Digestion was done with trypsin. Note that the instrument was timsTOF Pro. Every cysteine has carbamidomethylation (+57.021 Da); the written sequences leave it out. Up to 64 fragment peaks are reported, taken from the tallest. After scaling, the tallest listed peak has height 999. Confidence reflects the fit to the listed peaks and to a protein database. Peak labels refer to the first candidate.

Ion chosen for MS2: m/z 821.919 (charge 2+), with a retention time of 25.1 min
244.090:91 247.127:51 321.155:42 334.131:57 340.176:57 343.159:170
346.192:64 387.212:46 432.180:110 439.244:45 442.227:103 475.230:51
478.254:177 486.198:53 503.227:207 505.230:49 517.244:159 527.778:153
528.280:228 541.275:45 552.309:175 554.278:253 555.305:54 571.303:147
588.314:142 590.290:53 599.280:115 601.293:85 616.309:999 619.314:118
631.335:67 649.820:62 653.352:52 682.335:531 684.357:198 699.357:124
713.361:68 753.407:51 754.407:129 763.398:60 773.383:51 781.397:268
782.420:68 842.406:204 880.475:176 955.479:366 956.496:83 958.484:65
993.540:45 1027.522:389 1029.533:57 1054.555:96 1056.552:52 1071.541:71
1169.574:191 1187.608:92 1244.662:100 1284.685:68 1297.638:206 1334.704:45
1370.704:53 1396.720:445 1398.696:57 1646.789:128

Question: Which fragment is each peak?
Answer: b6 at 616.309, internal PELVDQ at 682.335, b13 at 1396.720, y9 at 1027.522, b9 at 955.479, internal PELVD at 554.278, b5 at 503.227, b12 at 1297.638, b8 at 842.406, b11 at 1169.574, b6-CH4SO at 552.309, internal VDQ at 343.159, a6 at 588.314, b6-NH3 at 599.280, b4 at 432.180, internal VDQV at 442.227, b10 at 1054.555, b7 at 713.361, y3 at 346.192, b5-NH3 at 486.198, a5 at 475.230, y2 at 247.127

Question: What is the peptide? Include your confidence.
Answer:
* VM[Oxidation]GQALPELVDQVVE, 0.99

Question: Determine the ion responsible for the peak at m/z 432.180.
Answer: mz=432.180; ion=b4; description=the first 4 residues (VMGQ), charge 1+